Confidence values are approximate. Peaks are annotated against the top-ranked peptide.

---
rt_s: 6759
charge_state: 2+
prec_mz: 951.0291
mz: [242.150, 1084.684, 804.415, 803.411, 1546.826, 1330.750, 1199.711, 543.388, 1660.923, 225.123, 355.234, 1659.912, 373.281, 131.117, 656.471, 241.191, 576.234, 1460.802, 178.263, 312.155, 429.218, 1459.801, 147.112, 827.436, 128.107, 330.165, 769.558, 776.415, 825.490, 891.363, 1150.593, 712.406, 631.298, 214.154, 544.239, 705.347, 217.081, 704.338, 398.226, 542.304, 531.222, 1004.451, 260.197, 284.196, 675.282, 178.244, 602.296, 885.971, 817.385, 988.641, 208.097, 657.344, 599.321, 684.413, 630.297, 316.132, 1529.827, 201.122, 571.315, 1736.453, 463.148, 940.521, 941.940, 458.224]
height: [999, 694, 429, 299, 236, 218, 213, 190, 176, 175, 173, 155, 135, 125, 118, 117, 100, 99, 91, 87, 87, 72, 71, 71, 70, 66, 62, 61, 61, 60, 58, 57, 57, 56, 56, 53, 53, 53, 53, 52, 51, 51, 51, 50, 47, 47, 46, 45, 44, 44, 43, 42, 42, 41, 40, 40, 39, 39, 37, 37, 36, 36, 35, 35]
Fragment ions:
y1: 147.112
internal LS: 201.122
a2: 214.154
internal SE: 217.081
b2-NH3: 225.123
b2: 242.150
y2: 260.197
internal LIG: 284.196
internal LSE-H2O: 312.155
internal PSM: 316.132
internal LSE: 330.165
b3: 355.234
y3: 373.281
internal PSML: 429.218
internal QLSE: 458.224
internal SEMD: 463.148
internal PSMLI: 542.304
y5: 543.388
b5: 571.315
internal PSMLIG: 599.321
y6: 656.471
y7: 769.558
b7: 817.385
y16-NH3 2+: 885.971
y10: 1084.684
y11: 1199.711
y12: 1330.750
y13: 1459.801
y13 iso1: 1460.802
y14: 1546.826
y15: 1659.912
y15 iso1: 1660.923
Top candidate: LQLSEMDPSMLIGILIK (very strong)
Molecular formula: C85H149N19O25S2 | Mass error: +1.2 ppm | Cleavages seen: 12 of 16 | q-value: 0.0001 | Precursor neutral mass: 1900.044 Da | Order not shown by the fragments: L1-Q2, P8-M10, G13-I14

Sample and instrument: The digesting enzyme was trypsin. Tandem mass spectra were obtained by HCD.